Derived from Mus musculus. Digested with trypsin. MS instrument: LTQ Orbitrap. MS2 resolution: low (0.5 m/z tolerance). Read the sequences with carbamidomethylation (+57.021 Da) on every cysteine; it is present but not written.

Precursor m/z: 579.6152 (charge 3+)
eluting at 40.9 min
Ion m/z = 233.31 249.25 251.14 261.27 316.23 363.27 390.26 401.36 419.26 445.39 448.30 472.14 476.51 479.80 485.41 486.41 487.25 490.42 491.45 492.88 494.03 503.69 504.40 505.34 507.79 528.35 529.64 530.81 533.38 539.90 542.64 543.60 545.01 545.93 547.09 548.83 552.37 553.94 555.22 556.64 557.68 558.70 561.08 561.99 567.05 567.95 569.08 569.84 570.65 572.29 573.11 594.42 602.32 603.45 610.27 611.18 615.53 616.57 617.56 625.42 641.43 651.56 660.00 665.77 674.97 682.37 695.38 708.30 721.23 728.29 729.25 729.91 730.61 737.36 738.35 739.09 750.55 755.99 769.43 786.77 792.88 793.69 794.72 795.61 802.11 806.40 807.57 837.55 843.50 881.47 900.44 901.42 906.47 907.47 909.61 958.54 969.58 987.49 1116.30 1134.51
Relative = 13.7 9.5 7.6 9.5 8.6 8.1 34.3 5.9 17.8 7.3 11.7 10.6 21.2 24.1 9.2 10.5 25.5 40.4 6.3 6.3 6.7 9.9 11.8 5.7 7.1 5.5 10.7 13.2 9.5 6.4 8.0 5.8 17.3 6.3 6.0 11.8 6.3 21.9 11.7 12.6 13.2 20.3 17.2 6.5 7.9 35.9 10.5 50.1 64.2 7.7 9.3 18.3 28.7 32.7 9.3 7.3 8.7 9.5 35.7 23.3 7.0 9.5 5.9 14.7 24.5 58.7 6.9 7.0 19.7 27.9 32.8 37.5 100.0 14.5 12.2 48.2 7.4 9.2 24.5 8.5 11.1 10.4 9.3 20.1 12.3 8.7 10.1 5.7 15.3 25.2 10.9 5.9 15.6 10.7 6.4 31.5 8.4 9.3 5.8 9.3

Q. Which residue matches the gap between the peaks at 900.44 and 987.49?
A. The observed gap, 87.05, agrees with the residue mass of serine (S), 87.03.

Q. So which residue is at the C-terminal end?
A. Residue: lysine (K).

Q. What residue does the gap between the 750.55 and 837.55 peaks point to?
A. The spacing comes out at 87.00. That corresponds to serine (S), residue mass 87.03.

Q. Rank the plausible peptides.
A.
  FLQDHGSDSFLAEHK(+6), probability 99%

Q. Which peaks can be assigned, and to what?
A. y13^2+ at 739.09, y4 at 490.42, b10^2+ at 567.95, y11^2+ at 617.56, y5 at 603.45, y12^2+ at 674.97, y14^2+ at 795.61, y3 or y7^2+ at 419.26, y10^2+ at 548.83, b4 at 504.40, b14^2+ at 792.88, b8 at 900.44, b2 at 261.27, b10 at 1134.51, b9 at 987.49, y6 at 750.55, b5 at 641.43, y10-H2O^2+ at 539.90, y4 isotope at 491.45, b8 isotope at 901.42, b12^2+ at 660.00, y3-H2O at 401.36, y7 at 837.55

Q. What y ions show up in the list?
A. y4, y5, y6, y7, y10, y11, y12, y13 and y14.

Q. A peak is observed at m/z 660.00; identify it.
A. m/z 660.00 is assigned as b12^2+, that is, the first 12 residues (FLQDHGSDSFLA), charge 2+.